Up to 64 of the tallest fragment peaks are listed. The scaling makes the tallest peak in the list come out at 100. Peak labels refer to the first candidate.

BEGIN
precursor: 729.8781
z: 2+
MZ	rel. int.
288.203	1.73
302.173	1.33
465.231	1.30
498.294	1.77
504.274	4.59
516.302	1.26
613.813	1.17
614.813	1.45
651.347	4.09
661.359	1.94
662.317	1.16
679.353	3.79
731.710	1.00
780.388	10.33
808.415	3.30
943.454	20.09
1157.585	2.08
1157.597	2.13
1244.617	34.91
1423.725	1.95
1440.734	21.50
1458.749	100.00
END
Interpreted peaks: y2 = 288.203, y4 = 504.274, y5 = 651.347, y6 = 780.388, y7 = 943.454, y8 = 1157.585, y9 = 1244.617, b3 = 302.173, b4 = 516.302, b6 = 808.415, y9-H2O²⁺ = 613.813, b4-H2O = 498.294, b5-H2O = 661.359, parent = 1458.749, SK[hydroxyisobutyryl]Y internal = 465.231
Likeliest peptide: TLSK[hydroxyisobutyryl]YEFSEIR (90%)
Calculated monoisotopic mass: 1457.7402 Da; Precursor error: +1.0 ppm; Source protein: Protein disulfide isomerase Creld2 (Creld2, Q9CYA0); Residues: 62-72; Taxon: Mus musculus; Measured neutral mass: 1457.742 Da

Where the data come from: The material is from Mus musculus. Sample details: material: kidney. Digestion: trypsin. Acquired on timsTOF Pro. Where isotope peaks gave a fragment's charge, it was converted to its singly charged m/z.